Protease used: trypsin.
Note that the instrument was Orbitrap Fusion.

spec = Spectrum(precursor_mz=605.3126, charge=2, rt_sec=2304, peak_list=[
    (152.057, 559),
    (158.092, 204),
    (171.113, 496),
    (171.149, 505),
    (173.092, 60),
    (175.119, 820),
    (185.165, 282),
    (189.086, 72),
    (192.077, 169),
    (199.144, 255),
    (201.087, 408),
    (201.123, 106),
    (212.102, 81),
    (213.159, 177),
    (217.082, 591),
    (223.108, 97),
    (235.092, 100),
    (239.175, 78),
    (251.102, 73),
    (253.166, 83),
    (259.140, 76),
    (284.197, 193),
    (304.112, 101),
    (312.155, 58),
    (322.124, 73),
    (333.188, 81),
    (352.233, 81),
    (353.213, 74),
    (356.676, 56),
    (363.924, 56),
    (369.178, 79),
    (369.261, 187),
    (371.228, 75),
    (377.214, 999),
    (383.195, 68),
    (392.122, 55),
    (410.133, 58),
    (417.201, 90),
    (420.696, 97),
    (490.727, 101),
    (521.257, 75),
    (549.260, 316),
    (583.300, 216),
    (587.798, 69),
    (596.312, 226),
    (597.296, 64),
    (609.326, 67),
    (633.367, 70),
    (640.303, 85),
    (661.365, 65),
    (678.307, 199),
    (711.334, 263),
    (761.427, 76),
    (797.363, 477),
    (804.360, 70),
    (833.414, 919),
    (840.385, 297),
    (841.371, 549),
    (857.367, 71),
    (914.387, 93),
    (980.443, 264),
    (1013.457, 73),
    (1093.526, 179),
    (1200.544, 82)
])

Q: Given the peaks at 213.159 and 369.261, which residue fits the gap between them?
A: The two peaks differ by 156.102; this matches arginine (R), residue mass 156.101.

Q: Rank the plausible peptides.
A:
  VLRYEGDTTR (prob. 0.99)

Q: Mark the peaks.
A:
158.092	y1-NH3
175.119	y1
185.165	a2
189.086	int(DT-CO)
213.159	b2
217.082	int(DT)
259.140	y2-NH3
352.233	b3-NH3
369.261	b3
377.214	y3
490.727	y8-NH3 2+
549.260	y5
596.312	precursor-H2O 2+
633.367	a5
661.365	b5
678.307	y6
833.414	b7
841.371	y7
980.443	y8-NH3
1093.526	y9-NH3